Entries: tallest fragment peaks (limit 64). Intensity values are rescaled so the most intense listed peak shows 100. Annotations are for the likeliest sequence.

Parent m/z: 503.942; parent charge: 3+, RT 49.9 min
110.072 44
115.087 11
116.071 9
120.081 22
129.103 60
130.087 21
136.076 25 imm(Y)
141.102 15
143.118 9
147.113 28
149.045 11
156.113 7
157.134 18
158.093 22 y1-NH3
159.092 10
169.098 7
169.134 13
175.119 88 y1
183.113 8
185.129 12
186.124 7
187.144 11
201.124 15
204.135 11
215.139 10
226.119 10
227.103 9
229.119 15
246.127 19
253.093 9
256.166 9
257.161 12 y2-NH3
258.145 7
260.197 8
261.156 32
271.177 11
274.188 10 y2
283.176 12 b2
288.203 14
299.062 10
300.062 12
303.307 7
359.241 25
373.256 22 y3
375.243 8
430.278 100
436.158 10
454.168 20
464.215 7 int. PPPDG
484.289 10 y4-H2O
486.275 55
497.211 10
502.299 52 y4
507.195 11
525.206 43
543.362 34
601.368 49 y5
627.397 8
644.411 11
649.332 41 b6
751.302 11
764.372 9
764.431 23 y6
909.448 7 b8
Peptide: K[Carbamidomethyl]PPPDGPYVEVVR
Chance of being right: 60%
Competing matches: [Carbamidomethyl]-KPPPDGPYVEVVR, 25%; another sequence or form, 15%
The peaks do not settle the modification site.
Measured neutral mass: 1508.804 Da

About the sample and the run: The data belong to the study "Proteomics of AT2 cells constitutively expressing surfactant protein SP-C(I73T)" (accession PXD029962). Source species: Mus musculus. Sample details: strain: C57BL/6J; material: isolated lung alveolar type 2 cells; genotype: Sftpc I73T knock-in (I73T/CreERT). Protein digestion was performed with trypsin. Note that the data were acquired on Q Exactive HF with HCD fragmentation.